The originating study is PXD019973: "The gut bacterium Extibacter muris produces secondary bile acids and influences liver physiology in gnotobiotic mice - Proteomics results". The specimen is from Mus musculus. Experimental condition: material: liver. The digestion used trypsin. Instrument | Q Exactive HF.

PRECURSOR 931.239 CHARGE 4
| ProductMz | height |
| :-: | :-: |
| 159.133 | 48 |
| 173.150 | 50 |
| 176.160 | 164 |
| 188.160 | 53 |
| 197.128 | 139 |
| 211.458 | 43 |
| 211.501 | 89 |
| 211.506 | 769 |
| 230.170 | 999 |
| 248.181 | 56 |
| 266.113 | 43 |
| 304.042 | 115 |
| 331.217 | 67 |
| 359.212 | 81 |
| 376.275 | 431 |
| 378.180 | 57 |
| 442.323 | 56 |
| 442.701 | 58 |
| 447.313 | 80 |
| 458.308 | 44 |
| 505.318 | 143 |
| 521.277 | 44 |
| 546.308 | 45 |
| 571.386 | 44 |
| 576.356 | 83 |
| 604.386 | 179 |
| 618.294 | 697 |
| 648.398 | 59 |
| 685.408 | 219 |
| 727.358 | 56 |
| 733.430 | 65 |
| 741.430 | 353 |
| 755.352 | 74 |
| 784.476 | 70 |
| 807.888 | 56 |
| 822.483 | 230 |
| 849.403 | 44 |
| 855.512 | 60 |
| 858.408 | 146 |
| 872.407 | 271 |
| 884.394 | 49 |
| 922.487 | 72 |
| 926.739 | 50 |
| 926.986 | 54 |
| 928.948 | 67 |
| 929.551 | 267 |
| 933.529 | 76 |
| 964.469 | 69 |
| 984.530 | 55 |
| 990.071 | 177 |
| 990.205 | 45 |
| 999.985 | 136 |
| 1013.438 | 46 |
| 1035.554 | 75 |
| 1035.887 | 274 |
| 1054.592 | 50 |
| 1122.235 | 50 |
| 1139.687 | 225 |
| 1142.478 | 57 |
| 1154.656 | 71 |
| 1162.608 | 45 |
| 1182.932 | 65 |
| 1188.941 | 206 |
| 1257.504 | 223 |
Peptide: [TMT6plex]-ESGDHEEEDK[TMT6plex]EIAALEGERPLPVEVEK[TMT6plex]
Confidence: 0.99
Alternatives: none
Mods: a TMT 6/10/11-plex tag on the N-terminus, a TMT 6/10/11-plex tag on K10 and a TMT 6/10/11-plex tag on K27; Chemical formula: C152[13C]12H264N37[15N]3O57; Intensity explained: 63%; Bonds covered: 20 of 26; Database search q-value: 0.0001; Source protein: Hepatoma-derived growth factor (Hdgf, P51859); Location: 171-197
Peak labels: 376.275 y1 | 505.318 y2 | 604.386 y3 | 733.430 y4 | 929.551 y6 | 1139.687 y8 | 648.398 y9(2+) | 741.430 y11(2+) | 933.529 y15(2+) | 990.071 y16(2+) | 1054.592 y17(2+) | 822.483 y18(3+) | 1035.554 y23(3+) | 359.212 b1 | 618.294 b4 | 755.352 b5 | 378.180 b5(2+) | 884.394 b6 | 442.701 b6(2+) | 1013.438 b7 | 1142.478 b8 | 1257.504 b9 | 807.888 b10(2+) | 872.407 b11(2+) | 928.948 b12(2+) | 964.469 b13(2+) | 999.985 b14(2+) | 331.217 a1 | 727.358 a5 | 926.739 precursor-H2O(4+) | 926.986 precursor-NH3(4+) | 197.128 internal PV | 230.170 intact tag